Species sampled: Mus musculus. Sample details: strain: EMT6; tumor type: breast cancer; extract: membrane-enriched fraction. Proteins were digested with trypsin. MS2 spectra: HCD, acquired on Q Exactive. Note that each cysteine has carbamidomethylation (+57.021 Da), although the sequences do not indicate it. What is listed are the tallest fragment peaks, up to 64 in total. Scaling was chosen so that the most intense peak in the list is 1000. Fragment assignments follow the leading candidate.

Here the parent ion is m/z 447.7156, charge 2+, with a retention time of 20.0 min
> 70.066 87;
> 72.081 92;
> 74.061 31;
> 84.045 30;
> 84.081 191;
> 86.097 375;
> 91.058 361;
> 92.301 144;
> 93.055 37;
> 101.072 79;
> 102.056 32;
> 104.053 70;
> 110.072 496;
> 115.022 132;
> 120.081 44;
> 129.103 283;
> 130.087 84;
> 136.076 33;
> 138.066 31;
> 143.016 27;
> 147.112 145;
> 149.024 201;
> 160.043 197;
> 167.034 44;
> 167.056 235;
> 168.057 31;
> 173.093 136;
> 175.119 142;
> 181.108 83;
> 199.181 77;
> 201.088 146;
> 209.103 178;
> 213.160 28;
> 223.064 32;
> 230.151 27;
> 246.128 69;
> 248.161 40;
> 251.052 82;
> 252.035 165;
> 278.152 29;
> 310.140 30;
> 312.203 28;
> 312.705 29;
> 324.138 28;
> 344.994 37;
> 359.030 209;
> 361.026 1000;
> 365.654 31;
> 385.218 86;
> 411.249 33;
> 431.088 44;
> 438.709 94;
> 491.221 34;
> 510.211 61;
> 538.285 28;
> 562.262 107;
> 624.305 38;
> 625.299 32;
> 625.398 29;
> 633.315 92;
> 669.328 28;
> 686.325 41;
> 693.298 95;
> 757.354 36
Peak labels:
  147.112 y1 +K
  248.161 y2 +T
  385.218 y3 +H
  686.325 y5 +WD
  757.354 y6 +A
  209.103 b2 +HA
  510.211 b4 +WD
  324.138 b5²⁺ +H
  129.103 y1-H2O
  130.087 y1-NH3
  230.151 y2-H2O
  365.654 b6-H2O²⁺
  181.108 a2
  438.709 parent-H2O²⁺
  74.061 imm(T)
  84.081 imm(K-NH3)
  110.072 imm(H)
Candidate: HAWDHTK
Conf.: confident, 99%
Molecular formula: C40H55N13O11
Calculated monoisotopic mass: 893.4144 Da
Precursor error: +2.5 ppm
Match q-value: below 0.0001
Taxon: Mus musculus
Precursor neutral mass: 893.417 Da
Residues whose order the peaks leave open: W3-D4